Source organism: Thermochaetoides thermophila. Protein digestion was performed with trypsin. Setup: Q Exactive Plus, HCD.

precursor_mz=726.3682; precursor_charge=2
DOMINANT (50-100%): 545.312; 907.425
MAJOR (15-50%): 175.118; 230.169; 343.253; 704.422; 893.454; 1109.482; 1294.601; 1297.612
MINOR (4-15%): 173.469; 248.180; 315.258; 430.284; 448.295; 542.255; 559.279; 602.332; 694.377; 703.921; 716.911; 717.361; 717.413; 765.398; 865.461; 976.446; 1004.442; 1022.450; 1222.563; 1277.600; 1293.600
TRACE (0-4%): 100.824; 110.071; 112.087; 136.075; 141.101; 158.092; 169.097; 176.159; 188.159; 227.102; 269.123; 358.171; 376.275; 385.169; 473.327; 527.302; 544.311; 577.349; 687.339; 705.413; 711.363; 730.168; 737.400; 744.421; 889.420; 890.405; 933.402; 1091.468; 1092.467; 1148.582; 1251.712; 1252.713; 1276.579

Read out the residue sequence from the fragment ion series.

Precursor (2+) at m/z 726.3682: neutral mass 1450.722 Da.

Starting from water plus a proton (19.018), the y series reads from the C-terminus:
y1 175.118: +156.100 = R
y? 559.279: +384.161 = a gap of unknown composition
y? 687.339: +128.060 = Q
y? 907.425: +220.086 = maybe G + Y; order not shown
y? 1022.450: +115.025 = a gap consistent with D
y? 1109.482: +87.032 = S
From the final y ion to the whole peptide (MH+): 342.25 = L/I with the terminal +229.16

Series: b; read from: N-terminus; start: a proton (1.007):
b1 343.253: +342.246 = L/I with the terminal +229.16
b2 430.284: +87.031 = S
b3 545.312: +115.028 = a gap consistent with D
b4 602.332: +57.020 = G
b5 765.398: +163.066 = Y
b6 893.454: +128.056 = Q
b? 1148.582: +255.128 = a gap of unknown composition
From the last b ion up to MH+ less water: 285.14 = maybe E + R, or V + W; order not shown

The complement of y 175.118 lies 129.04 from b 1148.582: E

Combined: (+229.16)-LS<115.028>GYQ<255.128>ER. These steps give only the mass of each gap. Leu and Ile weigh the same, so both are written L.

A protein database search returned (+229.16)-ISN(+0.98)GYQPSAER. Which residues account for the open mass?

Gap 115.028 -> N(+0.98) (115.027)
Gap 255.128 -> PSA (255.122)
Calculated mass 1450.726 Da; observed 1450.722 Da.

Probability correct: 99%
Identified fragments: y8 = 907.43 | b3 = 545.31 | y10 = 1109.48 | cleaved tag = 230.17 | b6 = 893.45 | y1 = 175.12 | b1 = 343.25 | y9 = 1022.45 | a1 = 315.26 | y5-17 = 542.26 | y5 = 559.28 | b5 = 765.40 | b2 = 430.28 | prec-18(2+) = 717.36 | b4 = 602.33 | a6 = 865.46 | y9-18 = 1004.44 | internal-PSAE = 385.17 | y8-17 = 890.41 | a5 = 737.40 | y1-17 = 158.09 | y3-17 = 358.17 | immonium Y = 136.08 | y8-18 = 889.42 | y10-18+i = 1092.47 | y10-18 = 1091.47 | y6 = 687.34 | b3-18 = 527.30 | b9 = 1148.58 | immonium R-17 = 112.09